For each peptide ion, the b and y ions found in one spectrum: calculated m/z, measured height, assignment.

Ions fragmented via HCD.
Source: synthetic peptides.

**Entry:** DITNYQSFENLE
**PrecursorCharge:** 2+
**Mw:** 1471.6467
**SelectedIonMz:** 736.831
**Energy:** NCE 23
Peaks
148.06 ... 999 y1+
229.12 ... 587 b2+
261.14 ... 808 y2+
330.17 ... 298 b3+
375.19 ... 353 y3+
444.21 ... 296 b4+
504.23 ... 269 y4+
607.27 ... 984 b5+
651.30 ... 201 y5+
735.33 ... 492 b6+
738.33 ... 409 y6+
822.36 ... 200 b7+
866.39 ... 321 y7+
969.43 ... 144 b8+
1029.45 ... 103 y8+
1098.47 ... 330 b9+
1143.50 ... 36 y9+
1212.52 ... 453 b10+
1244.54 ... 42 y10+
1325.60 ... 183 b11+

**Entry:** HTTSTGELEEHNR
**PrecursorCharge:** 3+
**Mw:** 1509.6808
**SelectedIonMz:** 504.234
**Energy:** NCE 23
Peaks
239.11 ... 422 b2+
278.14 ... 188 y4++
289.16 ... 181 y2+
342.66 ... 191 y5++
399.20 ... 664 y6++
414.20 ... 199 b8++
426.22 ... 373 y3+
492.23 ... 937 y8++
555.26 ... 453 y4+
585.26 ... 341 b6+
586.27 ... 179 y10++
636.79 ... 899 y11++
684.31 ... 562 y5+
687.32 ... 999 y12++
714.31 ... 812 b7+
797.39 ... 170 y6+
827.39 ... 220 b8+
956.43 ... 186 b9+

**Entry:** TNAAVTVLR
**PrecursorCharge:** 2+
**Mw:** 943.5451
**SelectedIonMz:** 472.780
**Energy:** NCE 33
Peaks
175.12 ... 163 y1+
216.10 ... 666 b2+
287.14 ... 311 b3+
288.20 ... 44 y2+
294.20 ... 12 y5++
358.17 ... 78 b4+
387.27 ... 115 y3+
457.24 ... 8 b5+
488.32 ... 678 y4+
587.39 ... 924 y5+
658.42 ... 733 y6+
729.46 ... 999 y7+
843.50 ... 74 y8+